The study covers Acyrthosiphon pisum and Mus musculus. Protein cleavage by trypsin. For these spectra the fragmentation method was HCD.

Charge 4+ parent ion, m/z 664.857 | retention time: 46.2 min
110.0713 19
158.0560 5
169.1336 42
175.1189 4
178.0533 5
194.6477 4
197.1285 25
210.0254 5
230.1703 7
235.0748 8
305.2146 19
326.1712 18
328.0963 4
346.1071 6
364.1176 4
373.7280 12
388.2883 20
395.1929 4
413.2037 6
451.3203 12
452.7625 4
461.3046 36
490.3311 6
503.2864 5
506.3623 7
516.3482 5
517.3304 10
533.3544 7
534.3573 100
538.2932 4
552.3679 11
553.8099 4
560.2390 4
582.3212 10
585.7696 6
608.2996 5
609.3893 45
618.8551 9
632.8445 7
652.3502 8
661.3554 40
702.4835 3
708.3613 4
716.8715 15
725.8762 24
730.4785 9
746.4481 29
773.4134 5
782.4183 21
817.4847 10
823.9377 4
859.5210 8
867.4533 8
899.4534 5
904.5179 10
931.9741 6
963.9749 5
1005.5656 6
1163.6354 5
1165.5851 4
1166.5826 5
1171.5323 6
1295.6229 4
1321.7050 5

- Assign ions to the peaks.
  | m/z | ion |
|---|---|
| 451.3203 | y1 +K(+304.21) |
| 552.3679 | y2 +T |
| 609.3893 | y3 +G |
| 746.4481 | y4 +H |
| 373.7280 | y4 2+ |
| 817.4847 | y5 +A |
| 904.5179 | y6 +S |
| 452.7625 | y6 2+ |
| 1005.5656 | y7 +T |
| 503.2864 | y7 2+ |
| 553.8099 | y8 2+ +T |
| 1163.6354 | y9 +G |
| 582.3212 | y9 2+ |
| 632.8445 | y10 2+ +T |
| 1321.7050 | y11 +G |
| 661.3554 | y11 2+ |
| 725.8762 | y12 2+ +E |
| 782.4183 | y13 2+ +L |
| 899.4534 | y15 2+ +SM(+15.99) |
| 963.9749 | y16 2+ +E |
| 708.3613 | y18 3+ +PV |
| 534.3573 | b2 +TK(+304.21) |
| 730.4785 | b4 +PV |
| 859.5210 | b5 +E |
| 652.3502 | y11-H2O 2+ |
| 716.8715 | y12-H2O 2+ |
| 773.4134 | y13-H2O 2+ |
| 867.4533 | y15-CH4SO 2+ |
| 931.9741 | y16-CH4SO 2+ |
| 516.3482 | b2-H2O |
| 517.3304 | b2-NH3 |
| 538.2932 | b7-H2O 2+ |
| 506.3623 | a2 |
| 702.4835 | a4 |
| 169.1336 | internal PV-CO |
| 197.1285 | internal PV |
| 235.0748 | internal SM(+15.99) |
| 326.1712 | internal PVE |
| 346.1071 | internal ESM(+15.99)-H2O |
| 364.1176 | internal ESM(+15.99) |
| 413.2037 | internal PVES |
| 560.2390 | internal PVESM(+15.99) |
| 110.0713 | imm H |
| 305.2146 | cleaved tag |

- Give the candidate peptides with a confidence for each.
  {"TK(+304.21)PVESM(+15.99)LEGTGTTSAHGTK(+304.21)": "near certain"}

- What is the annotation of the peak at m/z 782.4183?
  The ion y13 2+ accounts for m/z 782.4183: the last 13 residues (LEGTGTTSAHGTK), charge 2+.

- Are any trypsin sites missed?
  Missed cleavages: none.

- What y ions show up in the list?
  y1, y2, y3, y4, y5, y6, y7, y8, y9, y10, y11, y12, y13, y15, y16 and y18.